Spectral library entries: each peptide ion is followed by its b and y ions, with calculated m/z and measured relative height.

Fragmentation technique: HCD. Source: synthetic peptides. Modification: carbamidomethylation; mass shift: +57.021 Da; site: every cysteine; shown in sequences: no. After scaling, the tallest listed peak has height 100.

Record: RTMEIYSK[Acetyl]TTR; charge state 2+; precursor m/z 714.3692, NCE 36
175.119; I=100 "y1" / 276.167; I=20 "y2" / 316.165; I=3 "b5++" / 377.214; I=10 "y3" / 389.197; I=9 "b3" /
518.239; I=59 "b4" / 547.320; I=5 "y4" / 627.313; I=3 "b10++" / 631.323; I=41 "b5" / 634.352; I=34 "y5" /
794.387; I=47 "b6" / 797.415; I=58 "y6" / 881.419; I=57 "b7" / 910.499; I=78 "y7" / 1039.542; I=41 "y8" /
1051.524; I=37 "b8" / 1152.572; I=20 "b9" / 1170.582; I=80 "y9" / 1253.620; I=27 "b10" / 1271.630; I=100 "y10"

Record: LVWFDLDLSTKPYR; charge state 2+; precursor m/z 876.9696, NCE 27
175.119; I=5 "y1" / 213.160; I=18 "b2" / 399.239; I=23 "b3" / 435.235; I=45 "y3" / 546.307; I=5 "b4" /
563.330; I=9 "y4" / 604.320; I=9 "y10++" / 661.334; I=9 "b5" / 664.378; I=9 "y5" / 677.854; I=18 "y11++" /
751.410; I=27 "y6" / 770.893; I=100 "y12++" / 820.428; I=9 "y13++" / 864.494; I=27 "y7" / 889.445; I=9 "b7" /
979.521; I=32 "y8" / 1092.605; I=23 "y9" / 1207.632; I=41 "y10" / 1354.700; I=32 "y11" / 1540.779; I=18 "y12"

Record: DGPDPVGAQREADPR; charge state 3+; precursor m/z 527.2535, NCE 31
173.056; I=2 "b2" / 175.119; I=5 "y1" / 270.108; I=5 "b3" / 272.172; I=100 "y2" / 385.135; I=5 "b4" /
500.252; I=2 "y9++" / 549.786; I=1 "y10++" / 597.281; I=2 "b12++" / 598.313; I=14 "y11++" / 655.826; I=3 "y12++" /
704.352; I=2 "y13++"

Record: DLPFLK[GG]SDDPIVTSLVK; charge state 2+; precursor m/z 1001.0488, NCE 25
147.113; I=1 "y1" / 229.118; I=2 "b2" / 246.181; I=2 "y2" / 326.171; I=5 "b3" / 359.265; I=1 "y3" /
446.297; I=4 "y4" / 473.239; I=9 "b4" / 547.345; I=7 "y5" / 586.324; I=10 "b5" / 587.322; I=2 "y11++" /
646.413; I=3 "y6" / 708.391; I=3 "y12++" / 764.933; I=9 "y13++" / 828.461; I=9 "b6" / 856.550; I=12 "y8" /
886.993; I=100 "y15++" / 915.493; I=2 "b7" / 943.535; I=5 "y16++" / 971.577; I=5 "y9" / 1030.520; I=2 "b8" /
1086.604; I=7 "y10" / 1145.547; I=4 "b9" / 1173.636; I=25 "y11" / 1415.774; I=12 "y12" / 1454.753; I=2 "b12" /
1528.858; I=3 "y13" / 1675.927; I=1 "y14"